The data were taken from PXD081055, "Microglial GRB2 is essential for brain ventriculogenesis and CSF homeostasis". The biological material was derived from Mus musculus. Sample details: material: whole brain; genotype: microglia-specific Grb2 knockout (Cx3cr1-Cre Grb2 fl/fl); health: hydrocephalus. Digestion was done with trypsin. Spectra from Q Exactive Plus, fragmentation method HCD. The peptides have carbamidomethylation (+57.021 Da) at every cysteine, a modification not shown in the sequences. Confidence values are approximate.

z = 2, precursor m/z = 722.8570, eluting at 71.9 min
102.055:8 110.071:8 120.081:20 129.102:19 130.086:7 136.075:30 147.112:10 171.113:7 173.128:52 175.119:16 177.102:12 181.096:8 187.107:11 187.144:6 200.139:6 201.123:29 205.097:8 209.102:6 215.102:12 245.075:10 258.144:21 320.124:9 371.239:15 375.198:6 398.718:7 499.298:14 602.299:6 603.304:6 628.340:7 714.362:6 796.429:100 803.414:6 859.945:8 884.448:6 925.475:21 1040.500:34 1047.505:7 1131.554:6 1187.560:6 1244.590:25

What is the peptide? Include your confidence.
* SLGFDEPAEQPVR (0.99)

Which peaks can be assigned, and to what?
immonium E 102.06
immonium F 120.08
int. LG 171.11
a2 173.13
y1 175.12
int. GF-CO 177.10
b2 201.12
int. GF 205.10
int. DE 245.08
b3 258.14
int. GFD 320.12
y3 371.24
y7++ 398.72
y4 499.30
y5 628.34
y7 796.43
y8 925.48
y9 1040.50
y10 1187.56
y11 1244.59

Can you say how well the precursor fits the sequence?
Theory gives m/z 722.8570; the error is then 0.0 ppm.

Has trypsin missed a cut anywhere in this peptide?
Zero missed sites.

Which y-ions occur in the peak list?
y1, y3, y4, y5, y7, y8, y9, y10 and y11.